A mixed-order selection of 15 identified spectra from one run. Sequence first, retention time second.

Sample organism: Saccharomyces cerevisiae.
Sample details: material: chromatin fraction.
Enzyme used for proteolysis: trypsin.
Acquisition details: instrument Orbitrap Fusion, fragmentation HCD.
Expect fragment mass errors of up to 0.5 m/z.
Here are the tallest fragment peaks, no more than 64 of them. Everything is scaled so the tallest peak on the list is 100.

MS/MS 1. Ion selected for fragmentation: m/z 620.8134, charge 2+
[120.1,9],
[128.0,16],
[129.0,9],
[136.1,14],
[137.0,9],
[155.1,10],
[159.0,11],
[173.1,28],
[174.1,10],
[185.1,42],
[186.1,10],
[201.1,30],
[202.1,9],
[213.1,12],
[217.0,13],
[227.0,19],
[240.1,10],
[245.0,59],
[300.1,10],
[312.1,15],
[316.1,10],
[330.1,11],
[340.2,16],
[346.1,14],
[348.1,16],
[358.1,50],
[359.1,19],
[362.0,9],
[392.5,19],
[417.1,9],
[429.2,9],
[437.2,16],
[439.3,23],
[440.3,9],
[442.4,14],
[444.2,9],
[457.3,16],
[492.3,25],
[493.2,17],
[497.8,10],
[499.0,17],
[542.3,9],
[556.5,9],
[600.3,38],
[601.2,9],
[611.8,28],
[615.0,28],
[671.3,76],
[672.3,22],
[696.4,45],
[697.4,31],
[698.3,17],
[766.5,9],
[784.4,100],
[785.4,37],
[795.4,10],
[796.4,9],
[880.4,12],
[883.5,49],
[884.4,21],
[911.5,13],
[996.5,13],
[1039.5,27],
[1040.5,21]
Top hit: EDIVLAYHDR[+10.0083]
P(correct): 99%
Also possible: none in contention
Marked peaks: immonium Y = 136.1 | y1 = 185.1 | a2 = 217.0 | b2-H2O = 227.0 | b2 = 245.0 | y2 = 300.1 | a3 = 330.1 | b3-H2O = 340.2 | b3 = 358.1 | a4 = 429.2 | y3 = 437.2 | y7++ = 442.4 | b4 = 457.3 | y8++ = 499.0 | a5 = 542.3 | y9++ = 556.5 | y4 = 600.3 | y4 isotope = 601.2 | precursor-H2O++ = 611.8 | y5 = 671.3 | y5 isotope = 672.3 | y6 = 784.4 | y6 isotope = 785.4 | y7 = 883.5 | y7 isotope = 884.4 | y8 = 996.5
RT: 34.0 min

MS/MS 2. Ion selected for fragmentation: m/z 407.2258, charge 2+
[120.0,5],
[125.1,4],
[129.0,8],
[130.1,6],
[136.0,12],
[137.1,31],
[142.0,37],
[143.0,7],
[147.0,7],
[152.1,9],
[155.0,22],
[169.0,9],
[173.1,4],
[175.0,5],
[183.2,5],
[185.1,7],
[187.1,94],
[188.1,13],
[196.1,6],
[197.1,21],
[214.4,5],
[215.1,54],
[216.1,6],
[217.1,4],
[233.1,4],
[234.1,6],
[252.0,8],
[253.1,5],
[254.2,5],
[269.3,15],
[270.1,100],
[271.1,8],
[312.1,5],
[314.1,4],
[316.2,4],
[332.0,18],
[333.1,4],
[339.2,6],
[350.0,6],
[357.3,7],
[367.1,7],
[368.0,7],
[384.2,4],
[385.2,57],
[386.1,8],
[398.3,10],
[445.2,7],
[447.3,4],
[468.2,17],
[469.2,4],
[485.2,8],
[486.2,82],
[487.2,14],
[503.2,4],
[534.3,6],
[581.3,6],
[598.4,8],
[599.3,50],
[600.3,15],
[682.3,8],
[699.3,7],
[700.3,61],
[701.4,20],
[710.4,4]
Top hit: ITLDTDK[+8.0142]
P(correct): 95%
Also possible: none in contention
Marked peaks: y1-H2O = 137.1 | y1 = 155.0 | a2 = 187.1 | b2-H2O = 197.1 | b2 = 215.1 | y2 = 270.1 | precursor-H2O++ = 398.3 | y4-H2O = 468.2 | y4 = 486.2 | y4 isotope = 487.2 | y5-H2O = 581.3 | y5 = 599.3 | y5 isotope = 600.3 | y6-H2O = 682.3 | y6 = 700.3 | y6 isotope = 701.4
RT: 22.4 min

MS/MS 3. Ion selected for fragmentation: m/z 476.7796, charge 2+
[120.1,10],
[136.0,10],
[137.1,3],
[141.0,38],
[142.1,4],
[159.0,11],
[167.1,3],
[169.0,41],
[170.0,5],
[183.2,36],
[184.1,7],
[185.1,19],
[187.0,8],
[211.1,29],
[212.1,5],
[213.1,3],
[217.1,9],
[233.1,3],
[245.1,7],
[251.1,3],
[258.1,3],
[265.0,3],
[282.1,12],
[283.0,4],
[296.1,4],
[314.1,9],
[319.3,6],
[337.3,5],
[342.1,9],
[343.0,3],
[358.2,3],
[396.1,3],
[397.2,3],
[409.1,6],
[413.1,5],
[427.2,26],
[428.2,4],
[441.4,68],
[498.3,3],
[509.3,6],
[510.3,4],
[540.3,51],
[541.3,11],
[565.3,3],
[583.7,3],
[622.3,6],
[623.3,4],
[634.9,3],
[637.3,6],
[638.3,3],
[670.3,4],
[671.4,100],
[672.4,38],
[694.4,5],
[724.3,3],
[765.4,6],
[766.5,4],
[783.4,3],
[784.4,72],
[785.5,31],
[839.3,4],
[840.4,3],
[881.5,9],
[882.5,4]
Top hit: APLMILER[+10.0083]
P(correct): 99%
Also possible: none in contention
Marked peaks: a2 = 141.0 | y1-H2O = 167.1 | b2 = 169.0 | y1 = 185.1 | b3 = 282.1 | y2-H2O = 296.1 | y2 = 314.1 | y3-H2O = 409.1 | b4 = 413.1 | y3 = 427.2 | y3 isotope = 428.2 | y7++ = 441.4 | a5 = 498.3 | y4 = 540.3 | y4 isotope = 541.3 | y5 = 671.4 | y5 isotope = 672.4 | y6 = 784.4 | y6 isotope = 785.5 | y7 = 881.5 | y7 isotope = 882.5
RT: 46.1 min

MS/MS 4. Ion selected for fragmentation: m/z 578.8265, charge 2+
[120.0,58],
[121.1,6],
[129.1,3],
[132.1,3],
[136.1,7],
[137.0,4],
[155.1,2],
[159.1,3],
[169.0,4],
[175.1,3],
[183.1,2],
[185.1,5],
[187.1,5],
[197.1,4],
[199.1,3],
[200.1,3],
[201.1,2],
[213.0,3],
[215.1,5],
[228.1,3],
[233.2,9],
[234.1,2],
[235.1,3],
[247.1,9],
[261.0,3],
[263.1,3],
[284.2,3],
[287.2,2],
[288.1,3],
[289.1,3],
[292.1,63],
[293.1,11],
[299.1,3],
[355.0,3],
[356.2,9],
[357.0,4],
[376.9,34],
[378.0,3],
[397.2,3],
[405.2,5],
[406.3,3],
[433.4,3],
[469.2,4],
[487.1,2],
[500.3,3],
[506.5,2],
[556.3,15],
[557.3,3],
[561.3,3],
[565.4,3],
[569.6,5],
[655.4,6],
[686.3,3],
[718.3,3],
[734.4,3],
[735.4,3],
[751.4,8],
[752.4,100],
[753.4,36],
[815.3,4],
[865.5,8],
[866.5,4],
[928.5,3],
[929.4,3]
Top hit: SGFIPVSIGGSK[+8.0142]
P(correct): 99%
Also possible: none in contention
Marked peaks: immonium F = 120.0 | y1 = 155.1 | b3 = 292.1 | y4 = 356.2 | y8++ = 376.9 | b4 = 405.2 | y5 = 469.2 | y6 = 556.3 | y6 isotope = 557.3 | y7 = 655.4 | y8-H2O = 734.4 | y8 = 752.4 | y8 isotope = 753.4 | y9 = 865.5 | y9 isotope = 866.5
RT: 48.8 min

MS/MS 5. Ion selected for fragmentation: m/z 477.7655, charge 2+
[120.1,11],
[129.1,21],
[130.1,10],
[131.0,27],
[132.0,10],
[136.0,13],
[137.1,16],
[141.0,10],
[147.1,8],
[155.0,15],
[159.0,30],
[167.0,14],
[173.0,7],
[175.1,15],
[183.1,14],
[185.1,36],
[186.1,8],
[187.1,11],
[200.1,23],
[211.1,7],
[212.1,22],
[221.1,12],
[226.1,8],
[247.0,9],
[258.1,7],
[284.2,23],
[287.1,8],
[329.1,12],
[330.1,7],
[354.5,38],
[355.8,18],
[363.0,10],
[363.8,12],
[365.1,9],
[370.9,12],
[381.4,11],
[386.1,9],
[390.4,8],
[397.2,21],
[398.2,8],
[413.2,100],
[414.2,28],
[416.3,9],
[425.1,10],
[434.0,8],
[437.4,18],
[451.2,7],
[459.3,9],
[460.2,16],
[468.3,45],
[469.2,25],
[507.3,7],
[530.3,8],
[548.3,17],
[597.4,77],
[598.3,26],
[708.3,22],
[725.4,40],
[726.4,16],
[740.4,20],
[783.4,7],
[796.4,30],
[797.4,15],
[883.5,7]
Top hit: ASAQEAIVR[+10.0083]
P(correct): 99%
Also possible: none in contention
Marked peaks: a2 = 131.0 | b2-H2O = 141.0 | b2 = 159.0 | y1 = 185.1 | b3-H2O = 212.1 | y2 = 284.2 | y3 = 397.2 | y3 isotope = 398.2 | y4-NH3 = 451.2 | y4 = 468.3 | a6 = 530.3 | y5 = 597.4 | y5 isotope = 598.3 | y6-NH3 = 708.3 | y6 = 725.4 | y6 isotope = 726.4 | y7 = 796.4 | y7 isotope = 797.4 | y8 = 883.5
RT: 20.9 min

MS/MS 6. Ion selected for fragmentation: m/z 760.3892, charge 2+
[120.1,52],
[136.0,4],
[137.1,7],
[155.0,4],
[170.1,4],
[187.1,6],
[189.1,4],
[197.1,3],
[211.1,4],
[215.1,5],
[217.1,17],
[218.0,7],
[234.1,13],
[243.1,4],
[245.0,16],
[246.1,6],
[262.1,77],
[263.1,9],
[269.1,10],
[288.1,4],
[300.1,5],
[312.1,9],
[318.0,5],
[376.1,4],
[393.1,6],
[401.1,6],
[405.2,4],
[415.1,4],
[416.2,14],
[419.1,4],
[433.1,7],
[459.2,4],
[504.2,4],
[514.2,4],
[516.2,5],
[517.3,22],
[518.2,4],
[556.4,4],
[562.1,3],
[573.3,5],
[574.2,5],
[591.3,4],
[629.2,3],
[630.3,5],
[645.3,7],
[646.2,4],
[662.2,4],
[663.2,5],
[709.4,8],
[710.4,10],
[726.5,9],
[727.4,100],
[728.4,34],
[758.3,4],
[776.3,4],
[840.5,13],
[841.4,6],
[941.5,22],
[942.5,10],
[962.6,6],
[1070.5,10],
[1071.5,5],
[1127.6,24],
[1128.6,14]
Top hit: FNMGETIPLTFNK[+8.0142]
P(correct): 99%
Also possible: none in contention
Marked peaks: y1-H2O = 137.1 | y1 = 155.0 | a2 = 234.1 | b2-NH3 = 245.0 | b2 = 262.1 | y2 = 269.1 | b3-NH3 = 376.1 | b3 = 393.1 | y3 = 416.2 | b4-NH3 = 433.1 | y4 = 517.3 | y4 isotope = 518.2 | b5-NH3 = 562.1 | y5 = 630.3 | b6-H2O = 662.2 | b6-NH3 = 663.2 | y6-H2O = 709.4 | y6-NH3 = 710.4 | y6 = 727.4 | y6 isotope = 728.4 | b7-NH3 = 776.3 | y7 = 840.5 | y7 isotope = 841.4 | y8 = 941.5 | y8 isotope = 942.5 | y9 = 1070.5 | y9 isotope = 1071.5 | y10 = 1127.6 | y10 isotope = 1128.6
RT: 58.9 min

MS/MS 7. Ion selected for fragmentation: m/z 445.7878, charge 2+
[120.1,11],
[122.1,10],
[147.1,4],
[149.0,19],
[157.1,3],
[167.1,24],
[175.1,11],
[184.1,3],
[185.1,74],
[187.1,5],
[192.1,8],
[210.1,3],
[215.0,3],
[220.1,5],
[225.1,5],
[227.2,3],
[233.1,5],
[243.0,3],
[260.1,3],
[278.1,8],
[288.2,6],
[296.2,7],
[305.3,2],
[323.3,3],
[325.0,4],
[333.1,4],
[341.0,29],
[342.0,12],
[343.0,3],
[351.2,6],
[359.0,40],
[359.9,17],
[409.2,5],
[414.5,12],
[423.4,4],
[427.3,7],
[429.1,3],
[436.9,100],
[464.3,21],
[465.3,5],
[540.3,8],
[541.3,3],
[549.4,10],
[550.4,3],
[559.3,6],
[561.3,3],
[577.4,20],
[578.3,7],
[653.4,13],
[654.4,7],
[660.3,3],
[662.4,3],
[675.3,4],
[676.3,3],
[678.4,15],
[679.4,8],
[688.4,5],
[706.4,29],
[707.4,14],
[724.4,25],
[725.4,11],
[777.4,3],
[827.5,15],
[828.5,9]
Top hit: R[+10.0083]AIILER[+10.0083]
P(correct): 99%
Also possible: none in contention
Marked peaks: y1-H2O = 167.1 | y1 = 185.1 | a2 = 210.1 | b2-H2O = 220.1 | y2-H2O = 296.2 | a3 = 323.3 | b3 = 351.2 | y3-H2O = 409.2 | y3 = 427.3 | precursor-H2O++ = 436.9 | b4 = 464.3 | b4 isotope = 465.3 | y4 = 540.3 | y4 isotope = 541.3 | a5 = 549.4 | b5-H2O = 559.3 | b5 = 577.4 | b5 isotope = 578.3 | y5 = 653.4 | y5 isotope = 654.4 | b6-H2O = 688.4 | b6 = 706.4 | y6 = 724.4 | y6 isotope = 725.4
RT: 20.7 min

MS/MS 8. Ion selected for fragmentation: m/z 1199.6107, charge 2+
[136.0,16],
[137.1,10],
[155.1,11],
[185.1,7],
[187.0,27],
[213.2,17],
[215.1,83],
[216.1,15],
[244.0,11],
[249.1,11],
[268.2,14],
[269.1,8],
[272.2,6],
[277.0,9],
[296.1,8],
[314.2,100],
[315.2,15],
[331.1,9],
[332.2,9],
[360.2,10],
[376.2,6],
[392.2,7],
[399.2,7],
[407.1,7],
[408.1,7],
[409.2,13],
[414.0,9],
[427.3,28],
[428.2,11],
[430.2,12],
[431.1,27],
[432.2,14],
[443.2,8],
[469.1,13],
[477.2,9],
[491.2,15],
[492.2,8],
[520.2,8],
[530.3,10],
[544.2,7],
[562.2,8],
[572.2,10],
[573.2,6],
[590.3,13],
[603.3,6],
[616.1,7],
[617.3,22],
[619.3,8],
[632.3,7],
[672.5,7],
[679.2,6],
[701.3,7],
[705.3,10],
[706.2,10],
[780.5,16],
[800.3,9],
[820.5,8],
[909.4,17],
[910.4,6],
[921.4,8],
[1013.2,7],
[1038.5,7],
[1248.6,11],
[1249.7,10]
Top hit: TLVLYDQSTEPLEEYSVYLK[+8.0142]
P(correct): 99%
Also possible: none in contention
Marked peaks: immonium Y = 136.0 | y1 = 155.1 | a2 = 187.0 | b2 = 215.1 | y2 = 268.2 | b3-H2O = 296.1 | b3 = 314.2 | a4 = 399.2 | b4-H2O = 409.2 | b4 = 427.3 | b4 isotope = 428.2 | y3 = 431.1 | y4 = 530.3 | a5 = 562.2 | b5 = 590.3 | y5 = 617.3 | b6 = 705.3 | y6 = 780.5 | y7 = 909.4 | y7 isotope = 910.4 | y8 = 1038.5 | y10 = 1248.6 | y10 isotope = 1249.7
RT: 69.0 min

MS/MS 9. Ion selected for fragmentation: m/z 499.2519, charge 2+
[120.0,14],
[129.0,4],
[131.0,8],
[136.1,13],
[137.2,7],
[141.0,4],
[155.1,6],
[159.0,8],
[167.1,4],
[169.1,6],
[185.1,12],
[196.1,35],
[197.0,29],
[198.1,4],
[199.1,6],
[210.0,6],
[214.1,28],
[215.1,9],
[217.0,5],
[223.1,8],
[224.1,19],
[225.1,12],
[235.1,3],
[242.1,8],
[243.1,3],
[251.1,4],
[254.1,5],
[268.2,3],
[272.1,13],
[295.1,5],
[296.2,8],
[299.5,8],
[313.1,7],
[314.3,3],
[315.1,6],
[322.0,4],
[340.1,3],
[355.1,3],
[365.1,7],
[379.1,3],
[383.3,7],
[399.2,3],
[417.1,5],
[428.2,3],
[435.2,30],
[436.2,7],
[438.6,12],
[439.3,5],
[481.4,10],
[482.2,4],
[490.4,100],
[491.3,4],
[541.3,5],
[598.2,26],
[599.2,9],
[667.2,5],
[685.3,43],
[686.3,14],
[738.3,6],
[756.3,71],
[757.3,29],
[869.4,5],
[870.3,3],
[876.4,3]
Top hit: QLASYYSR[+10.0083]
P(correct): 99%
Also possible: none in contention
Marked peaks: immonium Y = 136.1 | y1-H2O = 167.1 | y1 = 185.1 | a2 = 214.1 | b2-H2O = 224.1 | b2 = 242.1 | y2-H2O = 254.1 | y2 = 272.1 | b3-H2O = 295.1 | b3-NH3 = 296.2 | b3 = 313.1 | y3-H2O = 417.1 | y3 = 435.2 | y3 isotope = 436.2 | precursor-H2O++ = 490.4 | y4 = 598.2 | y4 isotope = 599.2 | y5-H2O = 667.2 | y5 = 685.3 | y5 isotope = 686.3 | y6-H2O = 738.3 | y6 = 756.3 | y6 isotope = 757.3 | y7 = 869.4 | y7 isotope = 870.3
RT: 27.2 min

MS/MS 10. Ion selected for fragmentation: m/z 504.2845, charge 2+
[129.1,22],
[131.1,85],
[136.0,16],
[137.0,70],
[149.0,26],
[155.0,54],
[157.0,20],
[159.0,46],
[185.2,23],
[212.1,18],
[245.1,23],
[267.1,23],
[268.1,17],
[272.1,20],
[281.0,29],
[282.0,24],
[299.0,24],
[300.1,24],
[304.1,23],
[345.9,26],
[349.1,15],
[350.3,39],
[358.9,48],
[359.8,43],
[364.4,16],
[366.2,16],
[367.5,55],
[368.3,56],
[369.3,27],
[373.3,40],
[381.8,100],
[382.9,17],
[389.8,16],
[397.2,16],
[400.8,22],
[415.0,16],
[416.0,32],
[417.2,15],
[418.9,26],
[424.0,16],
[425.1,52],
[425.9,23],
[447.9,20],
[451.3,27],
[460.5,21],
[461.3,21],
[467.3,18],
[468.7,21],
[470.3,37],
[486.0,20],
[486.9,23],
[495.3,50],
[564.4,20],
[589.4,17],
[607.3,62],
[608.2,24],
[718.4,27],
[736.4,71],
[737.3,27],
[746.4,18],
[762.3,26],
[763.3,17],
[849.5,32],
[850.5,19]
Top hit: SAIEHTTLK[+8.0142]
P(correct): 99%
Also possible: none in contention
Marked peaks: a2 = 131.1 | y1-H2O = 137.0 | y1 = 155.0 | b2 = 159.0 | b3 = 272.1 | y5++ = 304.1 | y4 = 470.3 | precursor-H2O++ = 495.3 | y5-H2O = 589.4 | y5 = 607.3 | y5 isotope = 608.2 | y6 = 736.4 | y6 isotope = 737.3 | y7 = 849.5 | y7 isotope = 850.5
RT: 12.6 min

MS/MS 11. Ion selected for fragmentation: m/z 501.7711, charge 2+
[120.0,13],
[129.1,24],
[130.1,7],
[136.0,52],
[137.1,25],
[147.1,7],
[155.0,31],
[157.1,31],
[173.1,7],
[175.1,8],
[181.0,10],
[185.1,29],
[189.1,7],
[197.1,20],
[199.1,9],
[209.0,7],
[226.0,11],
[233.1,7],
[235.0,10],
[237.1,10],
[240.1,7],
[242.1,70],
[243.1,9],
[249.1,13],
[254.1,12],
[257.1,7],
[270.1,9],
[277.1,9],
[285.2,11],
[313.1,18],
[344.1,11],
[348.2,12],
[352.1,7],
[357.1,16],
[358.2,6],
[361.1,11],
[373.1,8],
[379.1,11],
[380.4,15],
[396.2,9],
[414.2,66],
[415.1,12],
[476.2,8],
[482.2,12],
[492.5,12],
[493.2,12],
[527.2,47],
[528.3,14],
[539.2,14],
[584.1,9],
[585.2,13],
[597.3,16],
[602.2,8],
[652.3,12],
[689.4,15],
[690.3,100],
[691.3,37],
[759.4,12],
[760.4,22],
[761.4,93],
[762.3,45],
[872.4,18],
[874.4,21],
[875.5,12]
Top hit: GALAYIGSDK[+8.0142]
P(correct): 99%
Also possible: none in contention
Marked peaks: b2 = 129.1 | immonium Y = 136.0 | y1 = 155.0 | b3 = 242.1 | y2 = 270.1 | a4 = 285.2 | b4 = 313.1 | y3 = 357.1 | y4 = 414.2 | y4 isotope = 415.1 | b5 = 476.2 | y5 = 527.2 | y5 isotope = 528.3 | y6 = 690.3 | y6 isotope = 691.3 | y7 = 761.4 | y7 isotope = 762.3 | y8 = 874.4 | y8 isotope = 875.5
RT: 35.0 min

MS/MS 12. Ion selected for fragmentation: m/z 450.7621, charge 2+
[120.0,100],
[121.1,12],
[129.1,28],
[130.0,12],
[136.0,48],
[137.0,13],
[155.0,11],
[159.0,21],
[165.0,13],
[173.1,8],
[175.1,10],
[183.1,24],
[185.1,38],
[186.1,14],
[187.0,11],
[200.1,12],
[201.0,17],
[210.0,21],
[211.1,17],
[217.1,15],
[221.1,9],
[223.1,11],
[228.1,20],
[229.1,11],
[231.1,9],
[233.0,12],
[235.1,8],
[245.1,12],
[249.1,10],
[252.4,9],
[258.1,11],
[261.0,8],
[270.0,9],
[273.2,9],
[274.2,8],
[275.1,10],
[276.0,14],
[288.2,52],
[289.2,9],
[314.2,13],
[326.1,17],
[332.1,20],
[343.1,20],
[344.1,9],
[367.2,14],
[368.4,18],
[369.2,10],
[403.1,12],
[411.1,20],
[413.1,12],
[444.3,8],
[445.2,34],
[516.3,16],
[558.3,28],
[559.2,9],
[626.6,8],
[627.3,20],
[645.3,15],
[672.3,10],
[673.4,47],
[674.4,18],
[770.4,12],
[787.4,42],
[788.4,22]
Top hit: LNDLIFR[+10.0083]
P(correct): 99%
Also possible: none in contention
Marked peaks: immonium F = 120.0 | y1 = 185.1 | a2 = 200.1 | b2 = 228.1 | y2-H2O = 314.2 | b3-NH3 = 326.1 | y2 = 332.1 | b3 = 343.1 | y3 = 445.2 | y4 = 558.3 | y4 isotope = 559.2 | y5 = 673.4 | y5 isotope = 674.4 | y6-NH3 = 770.4 | y6 = 787.4 | y6 isotope = 788.4
RT: 46.3 min

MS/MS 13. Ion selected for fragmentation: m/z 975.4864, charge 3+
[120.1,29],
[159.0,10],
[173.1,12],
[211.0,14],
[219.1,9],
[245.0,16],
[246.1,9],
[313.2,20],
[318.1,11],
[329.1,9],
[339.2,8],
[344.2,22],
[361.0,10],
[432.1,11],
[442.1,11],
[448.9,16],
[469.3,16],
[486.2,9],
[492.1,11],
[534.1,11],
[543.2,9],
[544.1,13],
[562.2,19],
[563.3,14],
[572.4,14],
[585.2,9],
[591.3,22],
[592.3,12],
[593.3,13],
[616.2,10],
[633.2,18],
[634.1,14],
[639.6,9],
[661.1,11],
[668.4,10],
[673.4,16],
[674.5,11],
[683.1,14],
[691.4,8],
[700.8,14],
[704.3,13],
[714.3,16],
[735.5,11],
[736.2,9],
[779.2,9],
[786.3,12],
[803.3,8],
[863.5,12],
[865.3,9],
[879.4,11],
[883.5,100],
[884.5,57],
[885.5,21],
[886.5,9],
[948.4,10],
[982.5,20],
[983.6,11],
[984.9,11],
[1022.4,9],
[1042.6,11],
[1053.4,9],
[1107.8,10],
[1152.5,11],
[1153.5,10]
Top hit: MSDDIPEHAGVIVFAMNDVPLGFGVSAK[+8.0142]
P(correct): 99%
Also possible: none in contention
Marked peaks: immonium F = 120.1 | b2 = 219.1 | y3 = 313.2 | y5 = 469.3 | b5 = 562.2 | y6 = 616.2 | b12++ = 633.2 | y7 = 673.4 | b13++ = 683.1 | y8 = 786.3 | y9 = 883.5 | y9 isotope = 884.5 | y10 = 982.5 | y10 isotope = 983.6 | b10 = 1053.4 | b11 = 1152.5 | b11 isotope = 1153.5
RT: 72.1 min

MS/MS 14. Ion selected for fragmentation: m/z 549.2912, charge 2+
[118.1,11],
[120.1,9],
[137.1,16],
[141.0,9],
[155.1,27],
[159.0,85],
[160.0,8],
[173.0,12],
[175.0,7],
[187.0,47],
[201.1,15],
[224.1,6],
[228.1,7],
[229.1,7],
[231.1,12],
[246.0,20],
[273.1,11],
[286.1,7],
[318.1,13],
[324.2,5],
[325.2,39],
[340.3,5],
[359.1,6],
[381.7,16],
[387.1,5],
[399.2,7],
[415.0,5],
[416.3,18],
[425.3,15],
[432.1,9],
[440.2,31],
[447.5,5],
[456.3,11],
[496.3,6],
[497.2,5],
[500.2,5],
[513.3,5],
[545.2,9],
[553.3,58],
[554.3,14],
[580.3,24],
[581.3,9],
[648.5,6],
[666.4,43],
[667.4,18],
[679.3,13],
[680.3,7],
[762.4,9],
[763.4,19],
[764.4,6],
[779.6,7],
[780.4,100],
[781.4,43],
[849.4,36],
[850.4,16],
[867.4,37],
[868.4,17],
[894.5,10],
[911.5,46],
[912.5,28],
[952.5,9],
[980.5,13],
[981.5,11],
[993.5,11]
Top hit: DAMNLLDGIK[+8.0142]
P(correct): 99%
Also possible: none in contention
Marked peaks: y1-H2O = 137.1 | y1 = 155.1 | a2 = 159.0 | b2 = 187.0 | b3 = 318.1 | y3 = 325.2 | b4-NH3 = 415.0 | b4 = 432.1 | y4 = 440.2 | y8++ = 456.3 | b5 = 545.2 | y5 = 553.3 | y5 isotope = 554.3 | y6-H2O = 648.5 | y6 = 666.4 | y6 isotope = 667.4 | y7-H2O = 762.4 | y7-NH3 = 763.4 | y7-NH3 isotope = 764.4 | y7 = 780.4 | y7 isotope = 781.4 | y8-NH3 = 894.5 | y8 = 911.5 | y8 isotope = 912.5
RT: 58.5 min

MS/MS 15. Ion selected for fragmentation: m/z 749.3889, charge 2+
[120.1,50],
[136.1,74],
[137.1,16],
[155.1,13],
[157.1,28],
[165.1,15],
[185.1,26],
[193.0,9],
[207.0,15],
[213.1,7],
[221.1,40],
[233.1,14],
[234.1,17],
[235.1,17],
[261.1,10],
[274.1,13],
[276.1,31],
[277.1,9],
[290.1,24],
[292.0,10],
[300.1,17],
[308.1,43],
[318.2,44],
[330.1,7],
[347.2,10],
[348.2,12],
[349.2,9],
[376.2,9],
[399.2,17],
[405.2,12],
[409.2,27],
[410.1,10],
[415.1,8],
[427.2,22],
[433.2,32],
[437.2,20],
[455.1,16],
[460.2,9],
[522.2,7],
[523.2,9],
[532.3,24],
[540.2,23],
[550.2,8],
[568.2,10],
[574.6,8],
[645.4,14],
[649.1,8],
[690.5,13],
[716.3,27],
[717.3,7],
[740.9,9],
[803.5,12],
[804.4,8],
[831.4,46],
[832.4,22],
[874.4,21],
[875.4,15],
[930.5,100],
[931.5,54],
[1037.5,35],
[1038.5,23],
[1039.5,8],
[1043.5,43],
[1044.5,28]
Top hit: YGSFIVDALVDYK[+8.0142]
P(correct): 99%
Also possible: none in contention
Marked peaks: immonium F = 120.1 | y1 = 155.1 | a2 = 193.0 | b2 = 221.1 | b3-H2O = 290.1 | y2-H2O = 300.1 | b3 = 308.1 | y2 = 318.2 | y3-H2O = 415.1 | a4 = 427.2 | y3 = 433.2 | b4-H2O = 437.2 | b4 = 455.1 | y9++ = 522.2 | y4 = 532.3 | a5 = 540.2 | b5-H2O = 550.2 | b5 = 568.2 | y5 = 645.4 | y6 = 716.3 | y6 isotope = 717.3 | y7 = 831.4 | y7 isotope = 832.4 | y8 = 930.5 | y8 isotope = 931.5 | y9 = 1043.5 | y9 isotope = 1044.5
RT: 66.1 min